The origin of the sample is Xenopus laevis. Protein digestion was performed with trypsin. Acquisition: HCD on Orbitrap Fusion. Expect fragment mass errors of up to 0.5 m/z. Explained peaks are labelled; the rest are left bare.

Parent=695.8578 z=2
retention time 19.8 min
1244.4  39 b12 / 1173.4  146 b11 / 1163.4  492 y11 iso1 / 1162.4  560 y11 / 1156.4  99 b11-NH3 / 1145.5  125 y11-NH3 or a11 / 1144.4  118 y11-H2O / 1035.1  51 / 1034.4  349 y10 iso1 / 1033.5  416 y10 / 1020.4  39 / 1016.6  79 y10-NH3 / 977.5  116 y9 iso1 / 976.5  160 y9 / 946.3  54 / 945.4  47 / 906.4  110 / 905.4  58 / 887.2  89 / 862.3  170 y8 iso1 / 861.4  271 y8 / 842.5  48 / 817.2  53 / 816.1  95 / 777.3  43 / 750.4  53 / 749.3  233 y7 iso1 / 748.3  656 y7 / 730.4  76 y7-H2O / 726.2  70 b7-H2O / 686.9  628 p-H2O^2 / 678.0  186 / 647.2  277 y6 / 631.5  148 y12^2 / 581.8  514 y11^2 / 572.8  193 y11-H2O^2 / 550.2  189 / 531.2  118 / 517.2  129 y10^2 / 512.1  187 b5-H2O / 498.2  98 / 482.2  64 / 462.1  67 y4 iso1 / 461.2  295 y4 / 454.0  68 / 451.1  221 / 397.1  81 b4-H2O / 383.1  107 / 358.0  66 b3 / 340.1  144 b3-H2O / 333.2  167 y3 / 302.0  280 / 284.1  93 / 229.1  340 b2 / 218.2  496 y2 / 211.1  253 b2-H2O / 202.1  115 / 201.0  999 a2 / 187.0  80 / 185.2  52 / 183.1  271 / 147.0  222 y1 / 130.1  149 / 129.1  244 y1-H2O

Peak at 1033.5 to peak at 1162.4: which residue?
The distance between the peaks is 128.9, which fits the residue mass of glutamate (E), 129.0.

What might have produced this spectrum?
EVEGDITSVKDAK
Est. probability: 99%

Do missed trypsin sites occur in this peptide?
Yes; the enzyme missed 1, after K10.

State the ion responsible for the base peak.
The peak at m/z 201.0 is the ion a2, which here means the first 2 residues (EV), charge 1+, minus CO.